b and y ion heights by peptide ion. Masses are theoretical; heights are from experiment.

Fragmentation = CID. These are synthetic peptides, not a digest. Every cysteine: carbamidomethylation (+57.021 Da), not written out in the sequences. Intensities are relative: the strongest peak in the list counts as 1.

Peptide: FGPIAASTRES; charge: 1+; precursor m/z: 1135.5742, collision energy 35
391.194  0.020 [y3]
415.234  0.040 [b4]
486.271  0.040 [b5]
492.241  0.050 [y4]
557.308  0.070 [b6]
579.273  0.070 [y5]
644.340  0.030 [b7]
650.310  0.070 [y6]
721.348  0.070 [y7]
745.388  0.020 [b8]
901.489  0.550 [b9]
931.484  0.100 [y9]
988.506  0.100 [y10]
1030.532  1.000 [b10]

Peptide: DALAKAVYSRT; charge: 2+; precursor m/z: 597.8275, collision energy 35
187.071  0.050 [b2]
276.167  0.010 [y2]
300.155  0.220 [b3]
313.169  0.010 [y5++]
363.199  0.070 [y3]
371.193  0.150 [b4]
412.735  0.140 [y7++]
448.253  0.120 [y8++]
499.287  0.040 [b5]
504.795  0.200 [y9++]
526.262  0.320 [y4]
538.298  0.380 [b10++]
540.314  0.400 [y10++]
570.325  0.140 [b6]
625.330  0.390 [y5]
669.393  0.110 [b7]
696.367  1.000 [y6]
824.462  0.380 [y7]
832.456  0.030 [b8]
895.500  0.240 [y8]
1008.584  0.020 [y9]

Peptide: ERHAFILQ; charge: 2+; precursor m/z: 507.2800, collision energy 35
147.076  0.150 [y1]
260.160  0.430 [y2]
286.151  0.060 [b2]
321.161  0.040 [b5++]
364.708  0.010 [y6++]
373.245  0.130 [y3]
377.703  0.260 [b6++]
423.210  0.050 [b3]
434.245  0.740 [b7++]
442.759  0.110 [y7++]
494.247  0.190 [b4]
520.313  0.080 [y4]
591.350  0.020 [y5]
641.315  0.340 [b5]
728.409  0.090 [y6]
754.399  0.810 [b6]
867.484  1.000 [b7]

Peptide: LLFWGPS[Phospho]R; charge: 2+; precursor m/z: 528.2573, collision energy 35
175.119  0.170 [y1]
227.175  0.510 [b2]
248.599  0.020 [y4++]
341.639  0.150 [y5++]
342.117  0.050 [y2]
374.244  0.360 [b3]
415.173  0.620 [y6++]
439.170  0.140 [y3]
471.715  0.210 [y7++]
496.192  1.000 [y4]
560.323  0.270 [b4]
617.345  0.210 [b5]
682.271  0.650 [y5]
714.397  0.030 [b6]
829.339  1.000 [y6]
881.396  0.050 [b7]
942.423  0.040 [y7]

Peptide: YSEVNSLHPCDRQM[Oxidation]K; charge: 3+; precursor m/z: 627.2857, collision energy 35
251.103  0.090 [b2]
289.658  0.020 [y4++]
380.145  0.050 [b3]
475.713  0.170 [y7++]
479.214  0.050 [b4]
514.246  0.010 [b9++]
544.242  0.140 [y8++]
578.308  0.060 [y4]
593.257  0.030 [b5]
594.261  0.050 [b10++]
600.784  0.100 [y9++]
644.300  0.120 [y10++]
680.289  0.020 [b6]
693.335  0.030 [y5]
701.322  0.630 [y11++]
750.856  0.580 [y12++]
793.373  0.010 [b7]
815.377  1.000 [y13++]
853.365  0.020 [y6]
858.893  0.660 [y14++]
867.372  0.020 [b14++]
930.432  0.050 [b8]
950.418  0.040 [y7]

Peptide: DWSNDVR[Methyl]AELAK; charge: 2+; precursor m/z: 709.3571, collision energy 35
218.150  0.040 [y2]
302.114  0.090 [b2]
331.234  0.090 [y3]
389.146  0.020 [b3]
400.753  0.030 [y7++]
444.204  0.010 [b7++]
458.267  0.010 [y8++]
460.277  0.030 [y4]
479.723  0.010 [b8++]
503.188  0.060 [b4]
515.288  0.070 [y9++]
531.314  0.120 [y5]
544.244  0.080 [b9++]
558.804  0.250 [y10++]
600.786  0.110 [b10++]
618.215  0.100 [b5]
636.304  0.070 [b11++]
651.844  1.000 [y11++]
701.430  0.740 [y6]
800.499  0.270 [y7]
887.401  0.050 [b7]
915.526  0.080 [y8]
958.438  0.040 [b8]
1029.569  0.070 [y9]
1087.480  0.260 [b9]
1116.601  0.120 [y10]
1200.564  0.240 [b10]
1271.601  0.320 [b11]

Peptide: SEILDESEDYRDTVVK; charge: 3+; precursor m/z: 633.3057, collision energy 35
217.082  0.090 [b2]
330.166  0.080 [b3]
440.748  0.030 [y7++]
443.250  0.030 [b4]
558.277  0.040 [b5]
561.324  0.140 [y5]
562.783  0.020 [y9++]
606.299  0.060 [y10++]
670.820  0.080 [y11++]
728.334  0.440 [y12++]
784.876  0.720 [y13++]
841.418  1.000 [y14++]

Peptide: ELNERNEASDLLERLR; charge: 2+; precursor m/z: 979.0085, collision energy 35
444.304  0.106 [y3]
642.321  0.064 [b5]
658.352  0.085 [y11++]
736.402  0.319 [y12++]
756.363  0.128 [b6]
757.360  0.085 [b13++]
799.515  0.766 [y6]
800.924  0.255 [y13++]
835.411  0.149 [b14++]
857.945  0.064 [y14++]
885.406  0.255 [b7]
891.953  0.915 [b15++]
914.542  0.192 [y7]
956.443  0.043 [b8]
1043.475  0.043 [b9]
1072.611  0.128 [y9]
1158.502  1.000 [b10]
1201.654  0.064 [y10]
1271.586  0.043 [b11]
1315.696  0.043 [y11]
1384.670  0.043 [b12]
1513.713  0.128 [b13]

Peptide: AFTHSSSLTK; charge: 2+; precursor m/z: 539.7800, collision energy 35
219.113  0.074 [b2]
248.160  0.056 [y2]
320.160  0.074 [b3]
361.245  0.019 [y3]
380.203  0.389 [y7++]
430.727  1.000 [y8++]
448.277  0.056 [y4]
457.219  0.093 [b4]
504.261  0.185 [y9++]
535.309  0.019 [y5]
622.341  0.537 [y6]
631.283  0.019 [b6]
718.315  0.019 [b7]
759.400  0.370 [y7]
831.400  0.056 [b8]
860.447  0.352 [y8]
932.447  0.111 [b9]

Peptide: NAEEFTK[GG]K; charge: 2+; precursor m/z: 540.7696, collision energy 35
186.087  0.220 [b2]
315.130  0.380 [b3]
383.708  0.010 [y5++]
389.251  0.200 [y2]
444.173  0.350 [b4]
448.230  0.060 [y6++]
467.717  0.040 [b7++]
483.748  1.000 [y7++]
490.298  0.450 [y3]
591.241  0.060 [b5]
637.367  0.750 [y4]
692.289  0.050 [b6]
766.409  0.840 [y5]
895.452  0.500 [y6]
934.427  0.190 [b7]
966.489  0.050 [y7]